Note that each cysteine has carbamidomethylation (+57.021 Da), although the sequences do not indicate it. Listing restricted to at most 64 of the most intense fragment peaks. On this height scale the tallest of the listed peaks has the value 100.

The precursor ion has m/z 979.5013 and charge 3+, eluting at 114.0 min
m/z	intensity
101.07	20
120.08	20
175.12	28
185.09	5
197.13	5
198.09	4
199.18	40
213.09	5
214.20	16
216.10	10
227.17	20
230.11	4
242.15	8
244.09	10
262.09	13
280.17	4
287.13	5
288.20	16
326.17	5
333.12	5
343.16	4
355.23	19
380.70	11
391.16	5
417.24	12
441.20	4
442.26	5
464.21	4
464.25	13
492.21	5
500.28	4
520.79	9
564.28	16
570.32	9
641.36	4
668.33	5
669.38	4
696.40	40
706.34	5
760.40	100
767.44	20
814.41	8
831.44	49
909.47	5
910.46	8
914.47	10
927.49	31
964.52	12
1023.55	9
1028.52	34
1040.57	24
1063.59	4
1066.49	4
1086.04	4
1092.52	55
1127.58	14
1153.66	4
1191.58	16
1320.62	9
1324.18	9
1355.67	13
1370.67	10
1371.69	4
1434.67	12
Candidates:
1. LLQSQATNAILTTFNEVNM[Oxidation]APVM[Oxidation]ELR	99%
Chemical formula: C126H210N34O42S2 | Theoretical neutral mass: 2935.4783 Da | Bonds covered: 18 of 25 | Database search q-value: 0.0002 | Measured neutral mass: 2935.482 Da
Fragment annotation:
| m/z | ion |
|---|---|
| 760.40 | y6 |
| 1092.52 | y9 |
| 831.44 | y7 |
| 696.40 | y6-CH4SO |
| 199.18 | a2 |
| 1028.52 | y9-CH4SO |
| 927.49 | b9 |
| 175.12 | y1 |
| 1040.57 | b10 |
| 767.44 | y7-CH4SO |
| 120.08 | immonium F |
| 227.17 | b2 |
| 101.07 | immonium Q |
| 355.23 | b3 |
| 564.28 | y4 |
| 1191.58 | y10 |
| 288.20 | y2 |
| 1127.58 | y10-CH4SO |
| 1355.67 | y24++ |
| 262.09 | int NM[Oxidation] |
| 1434.67 | y12 |
| 417.24 | y3 |
| 380.70 | y6++ |
| 244.09 | int NE |
| 1370.67 | y12-CH4SO |
| 914.47 | y8-CH4SO |
| 216.10 | int QS |
| 1023.55 | b10-NH3 |
| 570.32 | b5 |
| 1320.62 | y11 |
| 814.41 | y7-NH3 |
| 242.15 | int LQ |
| 910.46 | b9-NH3 |
| 391.16 | int FNE |
| 333.12 | int NM[Oxidation]A |
| 442.26 | b4 |
| 492.21 | int TFNE |
| 287.13 | int SQA |
| 197.13 | int PV |
| 909.47 | b9-H2O |
| 641.36 | b6 |
| 343.16 | int NEV |
| 464.21 | int TTFN |
| 1153.66 | b11 |
| 198.09 | int QS-H2O |
| 500.28 | y4-CH4SO |

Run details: Protein cleavage by trypsin. The instrument used was Q Exactive HF.